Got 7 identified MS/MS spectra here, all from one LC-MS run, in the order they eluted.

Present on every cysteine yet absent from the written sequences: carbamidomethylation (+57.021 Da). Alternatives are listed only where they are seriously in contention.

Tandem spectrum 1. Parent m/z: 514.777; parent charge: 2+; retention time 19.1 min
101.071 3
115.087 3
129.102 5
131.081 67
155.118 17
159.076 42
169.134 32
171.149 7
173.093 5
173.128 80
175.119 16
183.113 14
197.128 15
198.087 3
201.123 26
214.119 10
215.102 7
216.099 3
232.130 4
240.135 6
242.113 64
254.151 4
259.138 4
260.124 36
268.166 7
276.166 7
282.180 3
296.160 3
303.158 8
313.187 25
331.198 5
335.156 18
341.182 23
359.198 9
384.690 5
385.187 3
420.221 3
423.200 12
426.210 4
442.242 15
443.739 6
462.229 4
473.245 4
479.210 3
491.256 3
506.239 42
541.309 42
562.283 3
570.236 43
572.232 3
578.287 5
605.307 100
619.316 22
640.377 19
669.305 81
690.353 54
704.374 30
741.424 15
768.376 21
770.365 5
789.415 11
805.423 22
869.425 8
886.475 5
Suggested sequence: AAPVAGAASASR
Est. probability: 90%
Marked peaks: y(8) = 690.353, y(7) = 619.316, y(1) = 175.119, y(9) = 789.415, y(10)^2 = 443.739, b(3) = 240.135, y(10) = 886.475, y(5)-H2O = 473.245, y(4) = 420.221, y(5) = 491.256, a(2) = 115.087
Probably mixed in: SATVVM[Oxidation]M[Oxidation]TR/2 at m/z 514.25, with b(2) = 159.076, b(3) = 260.124, y(2) = 276.166, y(3) = 423.200, y(4) = 570.236, y(5) = 669.305, y(6) = 768.376, y(7) = 869.425

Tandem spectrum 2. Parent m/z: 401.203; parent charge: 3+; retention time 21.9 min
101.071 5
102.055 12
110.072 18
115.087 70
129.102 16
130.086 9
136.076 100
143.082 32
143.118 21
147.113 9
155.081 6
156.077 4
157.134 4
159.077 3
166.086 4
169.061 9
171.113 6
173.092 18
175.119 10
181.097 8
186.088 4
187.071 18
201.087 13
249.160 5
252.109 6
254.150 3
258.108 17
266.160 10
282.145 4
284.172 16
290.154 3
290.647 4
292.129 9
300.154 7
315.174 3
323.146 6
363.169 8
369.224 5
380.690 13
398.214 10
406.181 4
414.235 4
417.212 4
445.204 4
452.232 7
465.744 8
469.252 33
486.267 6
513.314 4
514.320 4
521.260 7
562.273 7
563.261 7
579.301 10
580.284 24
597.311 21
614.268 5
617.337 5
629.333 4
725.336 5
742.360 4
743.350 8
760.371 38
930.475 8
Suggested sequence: AAEGLYQANHK
Est. probability: 99%
Marked peaks: imm(Y) = 136.076, a(2) = 115.087, y(6) = 760.371, y(4) = 469.252, b(2) = 143.082, y(5)-NH3 = 580.284, int GL-CO = 143.118, y(5) = 597.311, int AE-CO = 173.092, imm(H) = 110.072, int EG = 187.071, int AEG = 258.108, y(1)-H2O = 129.102, y(2) = 284.172, y(6)^2 = 380.690, int AE = 201.087, imm(E) = 102.055, y(2)-H2O = 266.160, y(3) = 398.214, y(1)-NH3 = 130.086, int EG-H2O = 169.061, y(1) = 147.113, int YQ = 292.129, y(8) = 930.475, int YQA = 363.169, y(8)^2 = 465.744, y(6)-NH3 = 743.350, int EGL = 300.154, y(9)-H2O^2 = 521.260, int NH = 252.109, int GL = 171.113, int ANH = 323.146, imm(Q) = 101.071, int EGL-H2O = 282.145, y(5)-NH3^2 = 290.647, int AN = 186.088, int EG-CO = 159.077

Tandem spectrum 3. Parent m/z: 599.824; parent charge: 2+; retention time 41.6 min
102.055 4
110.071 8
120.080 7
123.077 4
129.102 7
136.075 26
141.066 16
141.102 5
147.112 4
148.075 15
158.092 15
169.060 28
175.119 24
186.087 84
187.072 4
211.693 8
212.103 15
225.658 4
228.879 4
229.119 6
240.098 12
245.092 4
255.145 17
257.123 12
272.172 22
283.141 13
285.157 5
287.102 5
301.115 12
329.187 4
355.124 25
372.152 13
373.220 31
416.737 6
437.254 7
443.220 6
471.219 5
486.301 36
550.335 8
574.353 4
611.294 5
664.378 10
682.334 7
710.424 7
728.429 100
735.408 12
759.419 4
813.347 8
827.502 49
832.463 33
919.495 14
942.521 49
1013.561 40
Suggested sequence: ANADVEIITPR
Est. probability: 99%
Marked peaks: y(6) = 728.429, b(2) = 186.087, y(8) = 942.521, y(7) = 827.502, y(9) = 1013.561, y(4) = 486.301, y(3) = 373.220, b(2)-NH3 = 169.060, b(4)-NH3 = 355.124, y(1) = 175.119, y(2) = 272.172, y(2)-NH3 = 255.145, a(2) = 158.092, b(4) = 372.152, b(3) = 257.123, int NAD = 301.115, b(3)-NH3 = 240.098, y(6)-H2O = 710.424, int VE = 229.119, b(5) = 471.219, imm(E) = 102.055, int AD = 187.072

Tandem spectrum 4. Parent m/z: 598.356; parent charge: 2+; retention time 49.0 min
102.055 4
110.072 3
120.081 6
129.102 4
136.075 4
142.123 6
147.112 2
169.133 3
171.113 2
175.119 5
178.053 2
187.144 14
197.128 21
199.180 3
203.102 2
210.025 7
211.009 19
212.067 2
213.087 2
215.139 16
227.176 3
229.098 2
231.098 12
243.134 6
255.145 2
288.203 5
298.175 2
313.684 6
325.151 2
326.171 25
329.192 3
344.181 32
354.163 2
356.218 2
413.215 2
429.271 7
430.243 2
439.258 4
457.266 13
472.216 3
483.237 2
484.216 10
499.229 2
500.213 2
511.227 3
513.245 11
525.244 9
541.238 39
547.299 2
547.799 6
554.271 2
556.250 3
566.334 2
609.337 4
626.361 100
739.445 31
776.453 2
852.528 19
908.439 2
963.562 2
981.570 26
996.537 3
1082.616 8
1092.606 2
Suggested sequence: ITEIIPVTGPR
Est. probability: 99%
Marked peaks: y(6) = 626.361, b(3) = 344.181, y(7) = 739.445, y(9) = 981.570, b(3)-H2O = 326.171, b(2)-H2O = 197.128, y(8) = 852.528, b(2) = 215.139, a(2) = 187.144, b(4) = 457.266, int TE = 231.098, y(10) = 1082.616, a(4) = 429.271, y(6)^2 = 313.684, int EI = 243.134, y(1) = 175.119, b(4)-H2O = 439.258, y(6)-NH3 = 609.337, imm(E) = 102.055, int II = 227.176, int II-CO = 199.180, y(3) = 329.192, int TE-CO = 203.102, y(4) = 430.243, int PVT = 298.175, int TE-H2O = 213.087, y(4)-NH3 = 413.215, y(9)-H2O = 963.562, y(2)-NH3 = 255.145, int EII = 356.218

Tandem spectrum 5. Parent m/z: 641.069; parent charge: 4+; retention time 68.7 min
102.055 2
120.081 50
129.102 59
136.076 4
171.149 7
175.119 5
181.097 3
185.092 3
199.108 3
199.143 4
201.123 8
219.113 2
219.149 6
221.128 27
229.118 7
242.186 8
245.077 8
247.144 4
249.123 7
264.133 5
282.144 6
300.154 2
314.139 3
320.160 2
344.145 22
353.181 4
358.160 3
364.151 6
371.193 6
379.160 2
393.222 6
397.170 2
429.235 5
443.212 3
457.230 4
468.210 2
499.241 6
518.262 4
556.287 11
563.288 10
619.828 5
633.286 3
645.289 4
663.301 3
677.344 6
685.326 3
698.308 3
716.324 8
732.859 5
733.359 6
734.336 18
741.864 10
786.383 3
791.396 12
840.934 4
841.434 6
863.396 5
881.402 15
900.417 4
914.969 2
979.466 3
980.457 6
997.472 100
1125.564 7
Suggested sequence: TFDPTTAFVVEDLKPNTEYAFR
Est. probability: 99%
Marked peaks: y(8) = 997.472, imm(F) = 120.081, a(2) = 221.128, int VED = 344.145, b(7) = 734.336, b(8) = 881.402, y(13)^2 = 791.396, y(4) = 556.287, y(12)^2 = 741.864, y(9)^2 = 563.288, b(7)-H2O = 716.324, int VE-CO = 201.123, int ED = 245.077, int LK = 242.186, int VE = 229.118, y(9) = 1125.564, b(2) = 249.123, int VV-CO = 171.149, b(3) = 364.151, y(12)-NH3^2 = 733.359, y(11)^2 = 677.344, int PTT-H2O = 282.144, int FV-CO = 219.149, y(8)^2 = 499.241, b(9) = 980.457, y(14)^2 M+1 = 841.434, int PTTA = 371.193, y(3) = 393.222, y(1) = 175.119, b(8)-H2O = 863.396, y(10)^2 = 619.828, y(12)-H2O^2 = 732.859, y(14)^2 = 840.934, b(6)-H2O = 645.289, y(7) = 900.417, int PTTAF = 518.262, int VEDL = 457.230, int FV = 247.144, int VV = 199.143, imm(Y) = 136.076, int EDL = 358.160, int VVED = 443.212, y(6) = 786.383, y(5) = 685.326, int PT-H2O = 181.097, int PT = 199.108, b(6) = 663.301, y(8)-H2O = 979.466, int TAF = 320.160, int PTT = 300.154, int AF = 219.113, imm(E) = 102.055

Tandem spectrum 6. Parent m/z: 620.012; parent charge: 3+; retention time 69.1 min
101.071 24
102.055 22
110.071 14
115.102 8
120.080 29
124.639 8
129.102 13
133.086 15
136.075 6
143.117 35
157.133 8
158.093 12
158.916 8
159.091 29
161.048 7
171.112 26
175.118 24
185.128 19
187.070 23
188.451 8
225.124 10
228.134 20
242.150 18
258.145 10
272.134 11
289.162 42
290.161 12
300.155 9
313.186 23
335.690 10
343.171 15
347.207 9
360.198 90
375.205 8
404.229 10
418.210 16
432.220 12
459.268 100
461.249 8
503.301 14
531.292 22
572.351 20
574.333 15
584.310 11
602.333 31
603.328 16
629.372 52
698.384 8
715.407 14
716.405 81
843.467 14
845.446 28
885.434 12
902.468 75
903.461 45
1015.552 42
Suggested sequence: LGGFGVAIQLGESGLVAGGR
Est. probability: 99%
Marked peaks: y(5) = 459.268, y(4) = 360.198, y(8) = 716.405, y(10) = 902.468, y(7) = 629.372, y(11) = 1015.552, y(3) = 289.162, a(2) = 143.117, b(7) = 602.333, imm(F) = 120.080, y(9) = 845.446, b(2) = 171.112, y(1) = 175.118, imm(Q) = 101.071, int AIQ = 313.186, int GE = 187.070, b(6) = 531.292, imm(E) = 102.055, y(6) = 572.351, b(3) = 228.134, int AI = 185.128, int IQ = 242.150, a(7) = 574.333, y(4)-NH3 = 343.171, a(6) = 503.301, b(9) = 843.467, b(8) = 715.407, y(1)-NH3 = 158.093, b(5) = 432.220, y(10)-NH3 = 885.434, y(3)-NH3 = 272.134, int SGL = 258.145, a(5) = 404.229, a(4) = 347.207, int LGE = 300.155, int AI-CO = 157.133, b(4) = 375.205

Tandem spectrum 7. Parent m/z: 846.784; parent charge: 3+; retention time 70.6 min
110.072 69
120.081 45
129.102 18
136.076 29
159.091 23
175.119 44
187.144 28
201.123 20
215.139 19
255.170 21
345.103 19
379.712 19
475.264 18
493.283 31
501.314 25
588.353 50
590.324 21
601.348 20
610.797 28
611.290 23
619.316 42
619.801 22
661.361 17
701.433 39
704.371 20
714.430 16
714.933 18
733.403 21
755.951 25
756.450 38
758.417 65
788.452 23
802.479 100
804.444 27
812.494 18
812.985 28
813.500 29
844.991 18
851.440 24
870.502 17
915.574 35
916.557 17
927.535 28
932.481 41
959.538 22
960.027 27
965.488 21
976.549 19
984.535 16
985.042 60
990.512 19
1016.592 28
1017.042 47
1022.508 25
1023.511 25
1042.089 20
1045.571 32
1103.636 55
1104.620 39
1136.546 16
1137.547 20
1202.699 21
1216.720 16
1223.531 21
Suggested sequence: YTVETVNTEEGVISTLTISNIVR
Est. probability: 90%
Marked peaks: y(7) = 802.479, y(10) = 1103.636, y(5) = 588.353, y(1) = 175.119, y(6) = 701.433, y(8) = 915.574, imm(Y) = 136.076, y(9) = 1016.592, y(4) = 501.314, b(11) = 1223.531, y(11) = 1216.720

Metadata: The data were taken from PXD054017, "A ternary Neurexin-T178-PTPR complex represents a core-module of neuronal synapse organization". Organisms in this study: Mus musculus and Rattus norvegicus. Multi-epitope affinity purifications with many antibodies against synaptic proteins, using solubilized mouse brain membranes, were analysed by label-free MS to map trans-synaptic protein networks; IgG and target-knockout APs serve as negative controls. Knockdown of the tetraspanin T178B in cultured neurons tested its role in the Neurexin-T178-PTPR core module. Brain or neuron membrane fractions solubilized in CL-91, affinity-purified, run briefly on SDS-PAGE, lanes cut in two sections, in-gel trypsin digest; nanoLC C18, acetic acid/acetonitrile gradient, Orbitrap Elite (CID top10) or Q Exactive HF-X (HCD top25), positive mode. The proteins underwent trypsin digestion.